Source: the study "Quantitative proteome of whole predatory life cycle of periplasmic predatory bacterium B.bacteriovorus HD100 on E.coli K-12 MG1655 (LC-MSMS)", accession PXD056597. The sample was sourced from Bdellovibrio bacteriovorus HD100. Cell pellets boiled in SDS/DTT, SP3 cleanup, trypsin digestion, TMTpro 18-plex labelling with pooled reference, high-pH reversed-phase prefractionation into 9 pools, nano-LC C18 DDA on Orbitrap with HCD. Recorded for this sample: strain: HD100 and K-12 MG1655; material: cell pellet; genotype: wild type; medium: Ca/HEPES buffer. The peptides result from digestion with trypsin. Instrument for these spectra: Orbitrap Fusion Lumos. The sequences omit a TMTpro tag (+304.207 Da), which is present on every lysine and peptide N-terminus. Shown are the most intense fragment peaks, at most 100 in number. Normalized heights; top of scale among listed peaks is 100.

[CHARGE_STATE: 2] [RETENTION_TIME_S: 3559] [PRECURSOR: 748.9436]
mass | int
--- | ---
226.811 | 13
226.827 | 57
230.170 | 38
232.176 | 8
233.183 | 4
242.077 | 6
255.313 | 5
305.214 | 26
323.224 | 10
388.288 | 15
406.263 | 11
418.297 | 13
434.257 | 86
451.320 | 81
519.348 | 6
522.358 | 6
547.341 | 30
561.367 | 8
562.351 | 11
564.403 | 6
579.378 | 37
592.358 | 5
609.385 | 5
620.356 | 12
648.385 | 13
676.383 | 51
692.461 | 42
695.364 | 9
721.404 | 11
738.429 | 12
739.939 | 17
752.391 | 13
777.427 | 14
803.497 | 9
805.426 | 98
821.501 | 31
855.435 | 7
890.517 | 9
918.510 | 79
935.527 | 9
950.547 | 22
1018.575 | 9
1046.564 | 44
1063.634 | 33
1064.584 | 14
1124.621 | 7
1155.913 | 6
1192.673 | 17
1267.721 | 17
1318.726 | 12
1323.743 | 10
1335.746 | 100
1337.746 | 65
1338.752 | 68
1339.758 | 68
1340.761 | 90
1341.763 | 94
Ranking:
* EIEELQK (prob. 65%)
* ELEELQK (prob. 35%)
Marked peaks, assuming the first:
  451.320 y1
  579.378 y2
  692.461 y3
  821.501 y4
  950.547 y5
  1063.634 y6
  434.257 b1
  547.341 b2
  676.383 b3
  805.426 b4
  918.510 b5
  1046.564 b6
  561.367 y2-18
  562.351 y2-17
  803.497 y4-18
  406.263 a1
  519.348 a2
  648.385 a3
  777.427 a4
  890.517 a5
  1018.575 a6
  739.939 precursor-18^2
  305.214 intact tag